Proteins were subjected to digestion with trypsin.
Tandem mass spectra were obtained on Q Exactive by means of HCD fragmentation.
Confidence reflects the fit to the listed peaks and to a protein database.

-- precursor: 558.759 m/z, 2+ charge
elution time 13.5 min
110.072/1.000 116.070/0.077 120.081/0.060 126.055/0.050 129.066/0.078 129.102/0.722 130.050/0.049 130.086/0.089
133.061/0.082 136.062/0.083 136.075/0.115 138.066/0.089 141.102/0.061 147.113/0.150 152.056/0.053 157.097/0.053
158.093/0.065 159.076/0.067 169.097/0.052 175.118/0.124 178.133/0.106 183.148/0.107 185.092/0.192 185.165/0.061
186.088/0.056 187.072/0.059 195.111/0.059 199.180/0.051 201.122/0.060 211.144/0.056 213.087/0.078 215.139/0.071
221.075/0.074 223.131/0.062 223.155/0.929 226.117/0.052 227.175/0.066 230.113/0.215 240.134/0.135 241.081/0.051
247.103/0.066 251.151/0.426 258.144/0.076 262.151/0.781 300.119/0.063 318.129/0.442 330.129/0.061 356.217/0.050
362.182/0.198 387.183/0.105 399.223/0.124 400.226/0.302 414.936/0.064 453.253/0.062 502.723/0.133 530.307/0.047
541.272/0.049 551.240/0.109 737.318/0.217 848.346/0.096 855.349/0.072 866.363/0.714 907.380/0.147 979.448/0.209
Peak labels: y1 at 175.118; y2 at 262.151; y5 at 551.240; y6 at 737.318; y7 at 866.363; y8 at 979.448; b2 at 251.151; b7 at 855.349; y1-NH3 at 158.093; y7-H2O at 848.346; b3-H2O at 362.182; a2 at 223.155; imm(H) at 110.072
Shortlist: {"HIEWSSDSR": "very high"}
Calculated monoisotopic mass: 1115.4996 Da
Share of listed intensity explained: 48%
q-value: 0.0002
Precursor neutral mass: 1115.503 Da